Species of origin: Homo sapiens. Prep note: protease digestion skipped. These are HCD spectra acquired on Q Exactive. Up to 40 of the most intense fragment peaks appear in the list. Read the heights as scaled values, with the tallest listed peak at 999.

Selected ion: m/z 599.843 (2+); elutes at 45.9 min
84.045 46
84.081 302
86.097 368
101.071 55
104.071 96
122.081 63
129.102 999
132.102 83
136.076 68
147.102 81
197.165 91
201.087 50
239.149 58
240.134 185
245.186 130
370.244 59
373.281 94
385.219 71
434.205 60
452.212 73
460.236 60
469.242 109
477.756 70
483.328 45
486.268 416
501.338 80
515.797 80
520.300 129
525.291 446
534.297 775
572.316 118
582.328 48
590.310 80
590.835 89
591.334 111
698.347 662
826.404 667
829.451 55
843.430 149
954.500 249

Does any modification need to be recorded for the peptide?
Nope.

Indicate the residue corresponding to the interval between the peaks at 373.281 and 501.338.
They sit 128.057 apart, and that matches glutamine (Q) (residue mass 128.059).

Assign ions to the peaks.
{"132.102": "y1 +L", "245.186": "y2 +L", "373.281": "y3 +K", "501.338": "y4 +Q", "385.219": "b3 +REV", "486.268": "b4 +T", "698.347": "b6 +PD", "826.404": "b7 +Q", "954.500": "b8 +K", "477.756": "b8^2", "534.297": "b9^2 +L", "483.328": "y4-H2O", "469.242": "b4-NH3", "525.291": "b9-H2O^2", "590.835": "prec-H2O^2", "591.334": "prec-NH3^2", "370.244": "int(QKL)", "582.328": "int(PDQKL)", "84.045": "E-H2O immonium", "84.081": "K-NH3 immonium", "86.097": "L/I immonium", "101.071": "Q immonium"}

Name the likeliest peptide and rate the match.
* REVTPDQKLL (prob. 99%)

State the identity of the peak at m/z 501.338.
m/z 501.338 represents y4, namely the last 4 residues (QKLL), charge 1+.

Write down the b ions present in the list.
b3, b4, b6, b7, b8 and b9.

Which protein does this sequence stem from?
PRELI domain-containing protein 1, mitochondrial (PRELID1, Q9Y255), residues 42 to 51.